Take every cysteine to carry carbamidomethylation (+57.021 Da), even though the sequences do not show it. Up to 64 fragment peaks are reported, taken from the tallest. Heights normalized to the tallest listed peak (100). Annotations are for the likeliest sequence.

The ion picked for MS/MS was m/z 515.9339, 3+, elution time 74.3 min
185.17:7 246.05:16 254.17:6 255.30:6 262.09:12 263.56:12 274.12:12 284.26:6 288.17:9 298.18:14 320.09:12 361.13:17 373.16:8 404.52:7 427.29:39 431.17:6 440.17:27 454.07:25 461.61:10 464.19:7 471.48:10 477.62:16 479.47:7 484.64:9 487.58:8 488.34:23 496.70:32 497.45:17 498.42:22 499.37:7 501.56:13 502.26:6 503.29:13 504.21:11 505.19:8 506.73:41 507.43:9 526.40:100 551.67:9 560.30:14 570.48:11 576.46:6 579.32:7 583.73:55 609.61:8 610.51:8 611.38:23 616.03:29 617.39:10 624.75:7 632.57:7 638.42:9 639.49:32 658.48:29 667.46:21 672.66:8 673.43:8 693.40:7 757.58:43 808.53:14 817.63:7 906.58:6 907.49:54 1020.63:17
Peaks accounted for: {"y_2": 298.18, "y_3": 427.29, "y_4": 526.40, "b_10++": 560.30, "y_10++": 610.51, "b_11-H2O++": 616.03, "y_5": 639.49, "y_11-H2O++": 658.48, "y_11++": 667.46, "b_6": 693.40, "b_7": 808.53, "b_8": 907.49, "b_9": 1020.63}
Top candidate: DPNDDK[+8.0142]DVIVEIR[+10.0083]
Assignment confidence: almost certain, 99%
Elemental formula: C52[13C]12H106N12[15N]6O25 | Monoisotopic mass: 1544.7801 Da | Precursor error: -0.2 ppm | Share of listed intensity explained: 36% | Source protein: Peptide chain release factor 1 (prfA, A6QIW2)

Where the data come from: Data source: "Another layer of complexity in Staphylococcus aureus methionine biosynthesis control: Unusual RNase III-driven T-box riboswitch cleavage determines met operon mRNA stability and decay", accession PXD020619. Species: Staphylococcus aureus subsp. aureus str. Newman. Digestion: trypsin. The spectra were recorded with CID fragmentation. Fragments were measured at unit resolution, so match them within 0.5 m/z.